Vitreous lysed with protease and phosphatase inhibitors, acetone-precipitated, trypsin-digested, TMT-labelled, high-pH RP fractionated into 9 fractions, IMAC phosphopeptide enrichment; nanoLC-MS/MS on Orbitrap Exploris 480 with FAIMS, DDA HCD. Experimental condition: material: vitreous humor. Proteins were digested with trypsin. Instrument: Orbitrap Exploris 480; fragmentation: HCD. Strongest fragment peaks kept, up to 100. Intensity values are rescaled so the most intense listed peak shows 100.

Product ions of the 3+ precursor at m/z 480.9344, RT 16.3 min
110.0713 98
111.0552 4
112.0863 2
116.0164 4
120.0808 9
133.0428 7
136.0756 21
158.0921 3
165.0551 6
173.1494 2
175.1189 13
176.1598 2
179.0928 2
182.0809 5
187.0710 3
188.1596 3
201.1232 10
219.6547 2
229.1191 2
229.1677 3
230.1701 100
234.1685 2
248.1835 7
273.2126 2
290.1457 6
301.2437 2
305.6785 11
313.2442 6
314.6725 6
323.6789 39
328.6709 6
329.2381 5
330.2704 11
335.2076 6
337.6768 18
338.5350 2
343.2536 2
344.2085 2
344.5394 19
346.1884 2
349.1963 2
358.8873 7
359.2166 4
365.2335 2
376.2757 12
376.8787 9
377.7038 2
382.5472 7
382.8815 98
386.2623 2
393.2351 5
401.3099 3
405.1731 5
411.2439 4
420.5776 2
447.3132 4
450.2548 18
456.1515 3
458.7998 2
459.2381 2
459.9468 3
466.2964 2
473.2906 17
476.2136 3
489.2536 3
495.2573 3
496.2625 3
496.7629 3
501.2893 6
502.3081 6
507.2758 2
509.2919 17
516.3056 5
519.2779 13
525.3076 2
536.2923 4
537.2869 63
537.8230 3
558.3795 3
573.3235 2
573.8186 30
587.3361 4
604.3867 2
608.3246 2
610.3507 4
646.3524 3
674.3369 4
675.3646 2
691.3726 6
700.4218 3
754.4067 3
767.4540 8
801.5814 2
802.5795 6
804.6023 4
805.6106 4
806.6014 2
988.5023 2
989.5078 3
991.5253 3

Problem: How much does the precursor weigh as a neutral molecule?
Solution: Result 1439.781 Da; calc: (m/z − 1.00728) × 3.

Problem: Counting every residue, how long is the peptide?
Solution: 8 amino acid residues.

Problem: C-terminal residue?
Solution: Tyrosine [Y].

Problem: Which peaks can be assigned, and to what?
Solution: 110.0713 [imm. H], 136.0756 [imm. Y], 182.0809 [y1], 230.1701 [whole tag], 328.6709 [b4-H2O^2], 337.6768 [b4^2], 393.2351 [b1], 450.2548 [b2], 509.2919 [a3], 516.3056 [b5^2], 519.2779 [b3-H2O], 537.2869 [b3], 573.8186 [b6^2], 610.3507 [HK[+229.1629]D internal], 767.4540 [y4]

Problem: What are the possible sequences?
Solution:
  [+229.1629]-YGSHK[+229.1629]DLY (99%)

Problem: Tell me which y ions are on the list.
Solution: y1 and y4.

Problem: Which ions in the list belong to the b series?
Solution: b1, b2, b3, b4, b5 and b6.

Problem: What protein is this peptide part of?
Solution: Retinol-binding protein 3 (RBP3, P10745), residues 834 to 841.